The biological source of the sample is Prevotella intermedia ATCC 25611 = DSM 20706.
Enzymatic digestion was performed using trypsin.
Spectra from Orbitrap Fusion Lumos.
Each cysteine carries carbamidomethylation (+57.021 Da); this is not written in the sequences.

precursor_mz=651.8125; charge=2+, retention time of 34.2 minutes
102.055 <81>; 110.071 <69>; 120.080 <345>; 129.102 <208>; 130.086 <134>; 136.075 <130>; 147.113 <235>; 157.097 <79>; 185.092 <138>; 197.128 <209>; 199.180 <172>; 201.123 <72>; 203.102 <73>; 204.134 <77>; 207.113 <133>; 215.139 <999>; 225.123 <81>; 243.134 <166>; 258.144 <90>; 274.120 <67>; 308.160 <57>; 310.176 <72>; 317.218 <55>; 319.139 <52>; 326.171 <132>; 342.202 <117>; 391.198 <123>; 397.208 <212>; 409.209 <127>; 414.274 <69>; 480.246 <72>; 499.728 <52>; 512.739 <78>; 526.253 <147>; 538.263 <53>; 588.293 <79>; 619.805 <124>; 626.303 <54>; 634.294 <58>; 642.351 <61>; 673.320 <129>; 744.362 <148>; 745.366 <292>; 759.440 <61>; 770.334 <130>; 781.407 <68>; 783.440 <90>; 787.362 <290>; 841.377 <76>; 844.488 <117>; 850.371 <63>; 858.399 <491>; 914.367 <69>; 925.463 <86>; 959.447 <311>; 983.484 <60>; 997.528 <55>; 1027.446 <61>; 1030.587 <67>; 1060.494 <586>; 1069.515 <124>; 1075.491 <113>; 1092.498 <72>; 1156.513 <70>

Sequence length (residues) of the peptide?
The peptide has 11 residues.

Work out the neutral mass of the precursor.
1301.610 Da, i.e. (m/z − 1.00728) × 2.

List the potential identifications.
EITTANFESYK
Est. probability: 0.99

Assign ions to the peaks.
{"102.055": "a1", "120.080": "F immonium", "129.102": "y1-H2O", "130.086": "y1-NH3", "136.075": "Y immonium", "147.113": "y1", "185.092": "int. TT-H2O", "203.102": "int. TT", "215.139": "a2", "225.123": "b2-H2O", "243.134": "b2", "310.176": "y2", "326.171": "b3-H2O", "397.208": "y3", "526.253": "y4", "673.320": "y5", "770.334": "y6-NH3", "787.362": "y6", "841.377": "y7-NH3", "858.399": "y7", "959.447": "y8", "1060.494": "y9", "1156.513": "b10"}

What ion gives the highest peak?
Peak m/z 215.139 -> a2: the first 2 residues (EI), charge 1+, minus CO.